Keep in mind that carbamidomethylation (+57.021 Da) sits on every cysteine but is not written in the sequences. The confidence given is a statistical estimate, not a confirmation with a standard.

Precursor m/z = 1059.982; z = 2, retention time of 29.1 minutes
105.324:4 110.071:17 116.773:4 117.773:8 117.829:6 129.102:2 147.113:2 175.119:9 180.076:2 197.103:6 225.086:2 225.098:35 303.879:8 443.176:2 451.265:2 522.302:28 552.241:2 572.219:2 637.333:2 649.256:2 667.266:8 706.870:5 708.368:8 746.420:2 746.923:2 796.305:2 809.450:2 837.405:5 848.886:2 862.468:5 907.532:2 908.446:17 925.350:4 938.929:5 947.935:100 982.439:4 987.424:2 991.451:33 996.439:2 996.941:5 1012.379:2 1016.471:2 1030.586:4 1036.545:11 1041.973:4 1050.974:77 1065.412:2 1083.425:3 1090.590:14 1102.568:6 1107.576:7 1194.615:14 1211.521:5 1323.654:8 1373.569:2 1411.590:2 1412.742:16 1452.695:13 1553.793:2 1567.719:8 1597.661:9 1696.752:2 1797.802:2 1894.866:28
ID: HSPTEDEESAKAEADAYIR
Probability correct: 99%
Alternatives: nothing close
Modifications: none; Matched intensity: 81%; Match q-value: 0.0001; Species: Homo sapiens; Measured neutral mass: 2117.949 Da; Residues the ladder does not order: Y17-I18
Matched peaks:
* 947.94 = y17++
* 1050.97 = p-H2O++
* 225.10 = b2
* 991.45 = y18++
* 1894.87 = y17
* 522.30 = y4
* 110.07 = imm. H
* 908.45 = y8
* 1194.62 = y11
* 1452.70 = y13
* 1036.55 = y9
* 1597.66 = b15
* 175.12 = y1
* 667.27 = b6
* 1567.72 = y14
* 1323.65 = y12
* 708.37 = y6
* 1107.58 = y10
* 197.10 = a2
* 837.41 = y7
* 938.93 = y17-H2O++
* 1211.52 = b11
* 982.44 = y18-H2O++
* 925.35 = b8
* 1083.43 = b10
* 552.24 = b5
* 1696.75 = y15
* 637.33 = y5
* 443.18 = internal PTED
* 1797.80 = y16
* 1411.59 = b13
* 848.89 = y15++
* 572.22 = internal PTEDE
* 649.26 = b6-H2O
* 796.31 = b7
* 451.27 = y3
* 1012.38 = b9
* 1065.41 = b10-H2O

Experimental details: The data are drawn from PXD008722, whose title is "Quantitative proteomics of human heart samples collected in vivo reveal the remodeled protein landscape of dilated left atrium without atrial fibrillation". The specimen is from Homo sapiens. The sample: material: right atrium biopsy; clinical group: mitral valve regurgitation; fraction: 8. The digesting enzyme was trypsin. Which instrument and fragmentation? Q Exactive and HCD.